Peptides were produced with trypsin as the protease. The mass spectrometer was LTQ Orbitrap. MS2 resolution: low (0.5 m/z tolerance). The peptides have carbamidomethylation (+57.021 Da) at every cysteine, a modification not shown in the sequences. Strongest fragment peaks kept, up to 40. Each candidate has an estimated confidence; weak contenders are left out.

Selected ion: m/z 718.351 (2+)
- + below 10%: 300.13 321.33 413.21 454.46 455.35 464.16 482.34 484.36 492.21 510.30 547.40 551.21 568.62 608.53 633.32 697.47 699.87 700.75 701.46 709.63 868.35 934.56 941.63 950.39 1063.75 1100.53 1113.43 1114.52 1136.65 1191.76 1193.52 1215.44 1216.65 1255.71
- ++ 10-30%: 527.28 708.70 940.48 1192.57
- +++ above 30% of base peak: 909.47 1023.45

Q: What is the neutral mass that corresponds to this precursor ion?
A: Mass (neutral) 1434.687 Da, computed as (m/z − 1.00728) × 2.

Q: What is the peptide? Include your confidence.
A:
  VAELNPDENCIR[Label:13C(6)] (very high)

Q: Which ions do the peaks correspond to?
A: 300.13 = b3, 413.21 = b4, 454.46 = y3, 510.30 = b5-NH3, 527.28 = b5, 697.47 = y5, 868.35 = b8, 909.47 = y7, 1023.45 = y8, 1136.65 = y9, 1255.71 = b11

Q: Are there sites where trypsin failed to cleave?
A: No missed sites.

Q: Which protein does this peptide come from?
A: Sulfide:quinone oxidoreductase, mitochondrial (Sqor, Q9R112), residues 118 to 129.

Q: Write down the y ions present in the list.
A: y3, y5, y7, y8 and y9.